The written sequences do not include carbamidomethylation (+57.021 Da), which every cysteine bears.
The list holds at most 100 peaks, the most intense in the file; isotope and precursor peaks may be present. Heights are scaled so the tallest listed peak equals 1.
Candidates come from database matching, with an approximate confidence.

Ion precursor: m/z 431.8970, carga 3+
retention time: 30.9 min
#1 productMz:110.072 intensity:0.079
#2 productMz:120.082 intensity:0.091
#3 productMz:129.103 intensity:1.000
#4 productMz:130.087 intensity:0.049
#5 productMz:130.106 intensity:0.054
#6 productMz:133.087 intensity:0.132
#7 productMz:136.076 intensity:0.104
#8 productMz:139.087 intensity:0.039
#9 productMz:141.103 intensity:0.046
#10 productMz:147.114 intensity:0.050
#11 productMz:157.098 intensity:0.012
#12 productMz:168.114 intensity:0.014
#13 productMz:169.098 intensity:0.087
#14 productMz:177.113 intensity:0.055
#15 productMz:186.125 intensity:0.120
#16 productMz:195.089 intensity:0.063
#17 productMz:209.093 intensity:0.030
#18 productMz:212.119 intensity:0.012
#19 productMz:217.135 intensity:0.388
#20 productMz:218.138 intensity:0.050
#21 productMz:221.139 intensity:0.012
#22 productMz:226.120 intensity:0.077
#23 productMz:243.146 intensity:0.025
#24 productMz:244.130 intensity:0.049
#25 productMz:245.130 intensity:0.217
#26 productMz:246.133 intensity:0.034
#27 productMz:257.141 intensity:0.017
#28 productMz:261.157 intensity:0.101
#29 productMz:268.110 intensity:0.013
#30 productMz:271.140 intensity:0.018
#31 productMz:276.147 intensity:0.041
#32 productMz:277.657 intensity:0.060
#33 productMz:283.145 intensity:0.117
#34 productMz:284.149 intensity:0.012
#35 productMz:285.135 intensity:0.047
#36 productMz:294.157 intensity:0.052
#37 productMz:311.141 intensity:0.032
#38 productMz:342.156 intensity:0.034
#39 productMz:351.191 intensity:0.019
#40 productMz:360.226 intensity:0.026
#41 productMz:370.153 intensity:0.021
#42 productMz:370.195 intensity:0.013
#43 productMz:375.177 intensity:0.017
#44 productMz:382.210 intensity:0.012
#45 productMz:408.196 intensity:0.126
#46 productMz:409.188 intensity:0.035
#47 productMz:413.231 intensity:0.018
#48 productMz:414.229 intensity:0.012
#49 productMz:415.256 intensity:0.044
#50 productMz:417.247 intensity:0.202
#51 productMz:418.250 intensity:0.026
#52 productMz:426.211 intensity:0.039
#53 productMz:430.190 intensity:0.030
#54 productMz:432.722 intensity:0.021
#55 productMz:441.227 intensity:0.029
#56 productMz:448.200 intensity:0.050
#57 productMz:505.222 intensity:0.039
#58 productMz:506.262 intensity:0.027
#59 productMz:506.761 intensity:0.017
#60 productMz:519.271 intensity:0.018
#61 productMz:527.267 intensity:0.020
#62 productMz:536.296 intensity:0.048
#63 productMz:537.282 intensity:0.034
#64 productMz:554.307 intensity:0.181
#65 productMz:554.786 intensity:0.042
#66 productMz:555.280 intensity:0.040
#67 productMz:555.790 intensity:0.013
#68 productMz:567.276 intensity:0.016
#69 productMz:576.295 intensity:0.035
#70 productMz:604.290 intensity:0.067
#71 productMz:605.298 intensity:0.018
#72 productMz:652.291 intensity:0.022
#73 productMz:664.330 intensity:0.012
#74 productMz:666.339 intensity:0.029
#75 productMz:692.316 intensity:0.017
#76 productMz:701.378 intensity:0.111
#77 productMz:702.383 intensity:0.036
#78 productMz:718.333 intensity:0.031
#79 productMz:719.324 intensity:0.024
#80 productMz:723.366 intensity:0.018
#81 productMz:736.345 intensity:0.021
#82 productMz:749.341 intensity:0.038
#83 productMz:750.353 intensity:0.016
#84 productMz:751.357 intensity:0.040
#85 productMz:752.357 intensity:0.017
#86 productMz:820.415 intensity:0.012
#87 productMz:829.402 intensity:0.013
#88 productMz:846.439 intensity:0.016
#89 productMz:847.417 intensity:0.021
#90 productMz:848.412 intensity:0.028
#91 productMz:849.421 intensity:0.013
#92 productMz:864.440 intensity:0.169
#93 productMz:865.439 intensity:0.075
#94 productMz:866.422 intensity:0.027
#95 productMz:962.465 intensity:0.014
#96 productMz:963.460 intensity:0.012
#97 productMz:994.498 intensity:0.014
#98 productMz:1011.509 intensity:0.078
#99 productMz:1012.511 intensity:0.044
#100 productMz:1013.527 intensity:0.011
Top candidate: GKPFYFHGVNK [firm, 99%]
Monoisotopic mass: 1292.6666 Da
Intensity explained: 61%
Taxon: Homo sapiens
Neutral mass: 1292.669 Da
Residues the ladder does not order: G1-K2
Annotation: 110.072 imm H; 120.082 imm F; 129.103 y1-H2O; 130.087 y1-NH3; 130.106 y1-H2O M+1; 133.087 b3-H2O^2; 136.076 imm Y; 147.114 y1; 168.114 b2-H2O; 169.098 b2-NH3; 186.125 b2; 243.146 y2-H2O; 244.130 y2-NH3; 261.157 y2; 271.140 int. GVN; 277.657 y5^2; 294.157 int. HGV; 342.156 int. FHG; 351.191 y6^2; 360.226 y3; 370.195 y9^3; 408.196 int. PFY; 417.247 y4; 418.250 y4 M+1; 441.227 int. FHGV; 448.200 int. YFH; 505.222 int. YFHG; 506.262 y8^2; 506.761 y8^2 M+1; 537.282 y5-NH3; 554.307 y5; 554.786 y9^2; 701.378 y6; 702.383 y6 M+1; 749.341 int. PFYFHG; 847.417 y7-NH3; 864.440 y7; 865.439 y7 M+1; 1011.509 y8; 1012.511 y8 M+1

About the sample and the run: The biological material was derived from Homo sapiens. Ions fragmented via HCD.